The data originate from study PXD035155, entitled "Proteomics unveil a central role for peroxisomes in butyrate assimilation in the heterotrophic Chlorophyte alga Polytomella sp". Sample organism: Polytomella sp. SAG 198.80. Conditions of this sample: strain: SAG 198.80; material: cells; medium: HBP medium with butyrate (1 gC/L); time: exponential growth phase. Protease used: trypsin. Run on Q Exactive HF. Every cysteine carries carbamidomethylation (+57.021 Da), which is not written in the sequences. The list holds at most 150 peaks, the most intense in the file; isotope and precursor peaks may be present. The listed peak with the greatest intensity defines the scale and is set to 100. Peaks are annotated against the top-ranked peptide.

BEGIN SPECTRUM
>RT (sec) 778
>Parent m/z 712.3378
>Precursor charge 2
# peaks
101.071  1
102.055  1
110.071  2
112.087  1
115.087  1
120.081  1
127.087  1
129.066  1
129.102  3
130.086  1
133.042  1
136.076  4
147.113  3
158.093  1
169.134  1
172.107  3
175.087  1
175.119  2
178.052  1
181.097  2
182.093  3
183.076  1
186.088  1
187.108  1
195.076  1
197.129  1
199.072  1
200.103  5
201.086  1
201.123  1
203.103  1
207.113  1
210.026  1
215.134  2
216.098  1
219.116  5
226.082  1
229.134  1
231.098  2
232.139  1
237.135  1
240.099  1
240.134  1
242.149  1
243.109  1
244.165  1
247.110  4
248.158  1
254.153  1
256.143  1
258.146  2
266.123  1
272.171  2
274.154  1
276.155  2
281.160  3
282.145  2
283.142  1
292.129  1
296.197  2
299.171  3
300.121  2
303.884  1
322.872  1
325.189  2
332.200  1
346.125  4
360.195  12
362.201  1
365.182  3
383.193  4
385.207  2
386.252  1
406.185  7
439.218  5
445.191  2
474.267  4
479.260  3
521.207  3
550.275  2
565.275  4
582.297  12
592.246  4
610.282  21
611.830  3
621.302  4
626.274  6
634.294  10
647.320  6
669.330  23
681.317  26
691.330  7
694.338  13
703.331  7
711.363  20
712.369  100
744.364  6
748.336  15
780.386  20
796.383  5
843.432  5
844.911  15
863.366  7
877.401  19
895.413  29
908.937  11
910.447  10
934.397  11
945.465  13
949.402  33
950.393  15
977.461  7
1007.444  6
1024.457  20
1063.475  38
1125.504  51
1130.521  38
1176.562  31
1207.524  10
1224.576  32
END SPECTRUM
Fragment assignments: 147.113 y(1) +K, 276.155 y(2) +E, 439.218 y(3) +Y, 610.282 y(5) +GN, 681.317 y(6) +A, 780.386 y(7) +V, 895.413 y(8) +D, 1024.457 y(9) +E, 1125.504 y(10) +T, 1224.576 y(11) +V, 200.103 b(2) +QA, 299.171 b(3) +V, 129.102 y(1)-H2O, 130.086 y(1)-NH3, 258.146 y(2)-H2O, 877.401 y(8)-H2O, 182.093 b(2)-H2O, 183.076 b(2)-NH3, 281.160 b(3)-H2O, 282.145 b(3)-NH3, 383.193 b(4)-NH3, 626.274 b(6)-H2O, 796.383 b(8)-H2O, 101.071 a(1), 172.107 a(2), 703.331 prec-H2O(2+), 129.066 AG internal, 201.123 VT internal, 203.103 TE-CO internal, 231.098 TE internal, 243.109 AGN internal, 346.125 TED internal, 445.191 VTED internal, 102.055 immonium E, 136.076 immonium Y
Ranking:
  QAVTEDVAGNYEK [almost certain, 99%]
PTMs: none
Elemental formula: C60H94N16O24
Monoisotopic mass: 1422.6627 Da
Mass error: -1.2 ppm
Explained intensity: 34%
Bond coverage: 10 of 12